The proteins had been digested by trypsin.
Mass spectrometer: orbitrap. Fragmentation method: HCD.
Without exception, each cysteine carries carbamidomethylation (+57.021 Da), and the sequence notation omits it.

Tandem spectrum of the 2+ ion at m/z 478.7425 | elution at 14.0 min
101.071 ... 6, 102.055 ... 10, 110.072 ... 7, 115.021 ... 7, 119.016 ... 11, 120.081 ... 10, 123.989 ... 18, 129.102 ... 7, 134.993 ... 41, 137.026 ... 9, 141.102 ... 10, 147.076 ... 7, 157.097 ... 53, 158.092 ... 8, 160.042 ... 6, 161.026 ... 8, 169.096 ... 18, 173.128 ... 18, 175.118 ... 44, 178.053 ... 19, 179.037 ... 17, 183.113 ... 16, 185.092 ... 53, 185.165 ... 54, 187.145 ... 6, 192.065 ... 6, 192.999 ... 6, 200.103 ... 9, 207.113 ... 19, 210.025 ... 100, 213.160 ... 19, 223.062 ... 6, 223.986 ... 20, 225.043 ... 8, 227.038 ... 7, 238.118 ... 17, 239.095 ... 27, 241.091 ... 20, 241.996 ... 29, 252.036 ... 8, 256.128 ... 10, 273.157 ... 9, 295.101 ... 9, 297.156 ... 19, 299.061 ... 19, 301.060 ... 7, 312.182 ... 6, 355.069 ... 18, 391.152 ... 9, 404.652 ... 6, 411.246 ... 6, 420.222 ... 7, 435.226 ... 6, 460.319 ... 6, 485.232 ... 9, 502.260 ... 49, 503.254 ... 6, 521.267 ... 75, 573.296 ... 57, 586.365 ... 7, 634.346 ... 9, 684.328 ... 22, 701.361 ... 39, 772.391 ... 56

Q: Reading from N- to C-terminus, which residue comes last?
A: R, that is, arginine.

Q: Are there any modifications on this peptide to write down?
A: Yep: deamidation on Q8.

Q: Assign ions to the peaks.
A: 175.118 (y1); 502.260 (y4); 573.296 (y5); 701.361 (y6); 772.391 (y7); 435.226 (y8(2+)); 185.092 (b2); 256.128 (b3); 158.092 (y1-NH3); 485.232 (y4-NH3); 684.328 (y6-NH3); 238.118 (b3-H2O); 157.097 (a2); 297.156 (int. PAQ); 101.071 (Q immonium)

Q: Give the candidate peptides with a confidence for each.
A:
- SPAQAPTQ(deam)R (prob. 0.95)